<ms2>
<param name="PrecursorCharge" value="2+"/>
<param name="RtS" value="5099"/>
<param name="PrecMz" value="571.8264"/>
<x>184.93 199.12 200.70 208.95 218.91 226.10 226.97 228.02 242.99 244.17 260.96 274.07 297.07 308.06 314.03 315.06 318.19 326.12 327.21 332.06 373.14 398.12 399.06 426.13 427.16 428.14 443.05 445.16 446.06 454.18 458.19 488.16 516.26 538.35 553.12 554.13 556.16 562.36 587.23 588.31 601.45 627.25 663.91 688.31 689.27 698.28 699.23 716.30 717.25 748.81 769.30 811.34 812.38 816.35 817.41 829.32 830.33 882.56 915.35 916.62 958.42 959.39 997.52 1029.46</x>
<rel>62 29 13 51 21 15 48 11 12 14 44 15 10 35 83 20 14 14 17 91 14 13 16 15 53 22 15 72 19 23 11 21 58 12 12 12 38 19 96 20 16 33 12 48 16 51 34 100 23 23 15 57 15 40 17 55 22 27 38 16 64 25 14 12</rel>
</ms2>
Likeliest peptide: IAELEAALANK (99%)
Modifications: none | Calculated monoisotopic mass: 1141.6343 Da | Intensity explained: 57% | Backbone bonds with an ion: 9 of 10 | Source protein: Uncharacterized protein YffS (yffS, P76550) | Position in protein: 120-130 | Species: Escherichia coli | Measured neutral mass: 1141.638 Da
Annotated peaks:
184.93  b2
242.99  y2-H2O
260.96  y2
314.03  b3
332.06  y3
399.06  a4
427.16  b4
445.16  y4
446.06  y4 isotope
516.26  y5
556.16  b5
587.23  y6
588.31  y6 isotope
627.25  b6
698.28  b7
716.30  y7
717.25  y7 isotope
811.34  b8
829.32  y8
830.33  y8 isotope
958.42  y9
959.39  y9 isotope
1029.46  y10

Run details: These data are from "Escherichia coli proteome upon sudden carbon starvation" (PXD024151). The material is from Escherichia coli. The study compares the proteome of Escherichia coli in exponential growth in LB with cells that were suddenly shifted to carbon-free M9 salts for 4 hours. Each condition has two biological replicates, analysed label-free. Conditions of this sample: material: cells. For digestion, trypsin was used. Instrument used: LTQ Orbitrap Elite. Fragmentation used: CID. MS2 resolution: low (0.5 m/z tolerance).